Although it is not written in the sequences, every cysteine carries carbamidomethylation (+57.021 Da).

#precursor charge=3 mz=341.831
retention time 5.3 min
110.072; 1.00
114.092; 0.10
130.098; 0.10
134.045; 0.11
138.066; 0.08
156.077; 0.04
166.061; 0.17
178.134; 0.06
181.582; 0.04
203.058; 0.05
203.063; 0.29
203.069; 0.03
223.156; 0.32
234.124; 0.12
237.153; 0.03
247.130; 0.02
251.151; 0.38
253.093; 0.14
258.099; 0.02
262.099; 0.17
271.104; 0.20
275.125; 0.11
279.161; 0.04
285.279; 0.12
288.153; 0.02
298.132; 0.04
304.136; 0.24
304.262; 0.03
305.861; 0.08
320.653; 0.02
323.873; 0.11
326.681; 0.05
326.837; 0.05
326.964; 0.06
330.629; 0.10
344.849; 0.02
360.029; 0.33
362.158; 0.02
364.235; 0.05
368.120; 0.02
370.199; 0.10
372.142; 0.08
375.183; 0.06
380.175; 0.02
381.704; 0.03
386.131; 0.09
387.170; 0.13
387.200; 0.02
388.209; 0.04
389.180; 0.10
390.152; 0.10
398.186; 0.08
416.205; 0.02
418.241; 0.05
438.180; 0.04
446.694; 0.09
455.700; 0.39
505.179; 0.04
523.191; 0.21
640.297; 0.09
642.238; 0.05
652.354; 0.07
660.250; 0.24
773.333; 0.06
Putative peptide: IHIHHDHD, probability 99%
Modified residues: none
Formula: C44H62N16O13
Bond coverage: 7 of 7
Protein match: Zinc transporter ZIP6 (SLC39A6, Q13433)
Stretches of unproven order: none
Labelled peaks: imm. H (110.072), y(1) (134.045), a(2) (223.156), HH-CO internal (247.130), b(2) (251.151), y(2)-H2O (253.093), y(4)++ (262.099), y(2) (271.104), HH internal (275.125), y(7)+++ (304.136), y(5)++ (330.629), b(3) (364.235), y(3)-H2O (368.120), y(3) (386.131), y(6)++ (387.170), HIH internal (388.209), HHD internal (390.152), y(7)-H2O++ (446.694), y(7)++ (455.700), y(4)-H2O (505.179), y(4) (523.191), y(5)-H2O (642.238), y(5) (660.250), y(6) (773.333)

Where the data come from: The analysed material came from Homo sapiens. Conditions of this sample: strain: U2OS; material: cells; method: Q Exactive HF; fraction: F1. Fragmentation = HCD.